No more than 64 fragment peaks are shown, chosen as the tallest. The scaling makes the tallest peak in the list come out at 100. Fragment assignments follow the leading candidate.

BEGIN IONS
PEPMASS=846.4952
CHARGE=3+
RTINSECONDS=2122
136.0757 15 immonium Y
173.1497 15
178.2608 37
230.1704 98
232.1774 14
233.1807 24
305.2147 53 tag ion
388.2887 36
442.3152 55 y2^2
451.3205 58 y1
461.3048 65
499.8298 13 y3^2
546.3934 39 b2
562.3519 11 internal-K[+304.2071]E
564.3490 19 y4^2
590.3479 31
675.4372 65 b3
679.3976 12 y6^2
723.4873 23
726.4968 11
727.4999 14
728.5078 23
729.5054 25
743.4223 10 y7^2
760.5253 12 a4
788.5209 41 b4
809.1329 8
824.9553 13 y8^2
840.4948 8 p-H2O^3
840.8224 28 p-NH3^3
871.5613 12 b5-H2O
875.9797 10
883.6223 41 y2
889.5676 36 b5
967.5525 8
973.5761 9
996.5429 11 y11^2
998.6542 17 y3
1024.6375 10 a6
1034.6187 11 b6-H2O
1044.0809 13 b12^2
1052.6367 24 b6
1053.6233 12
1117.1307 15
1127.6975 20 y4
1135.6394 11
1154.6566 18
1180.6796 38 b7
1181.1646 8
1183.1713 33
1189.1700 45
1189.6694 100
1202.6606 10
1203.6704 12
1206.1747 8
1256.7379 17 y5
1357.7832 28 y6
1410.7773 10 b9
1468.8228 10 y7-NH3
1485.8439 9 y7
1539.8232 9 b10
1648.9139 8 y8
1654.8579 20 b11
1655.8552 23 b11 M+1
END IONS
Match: IK[+304.2071]ELTYQTEEDK[+304.2071]K[+304.2071]
Certainty: 0.99
Mods: a TMTpro tag on K2, a TMTpro tag on K12 and a TMTpro tag on K13 | Chemical formula: C95[13C]21H192N20[15N]6O35 | Backbone bonds with an ion: 11 of 12 | Protein match: Myosin-6 (Myh6, Q02566) | Protein positions: 1849-1861 | Neutral mass: 2536.464 Da

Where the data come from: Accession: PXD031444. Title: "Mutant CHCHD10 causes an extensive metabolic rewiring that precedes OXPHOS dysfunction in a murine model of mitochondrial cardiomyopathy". Material from Mus musculus was analysed. Experimental condition: material: heart. Digestion: trypsin. These are HCD spectra acquired on Orbitrap Fusion Lumos.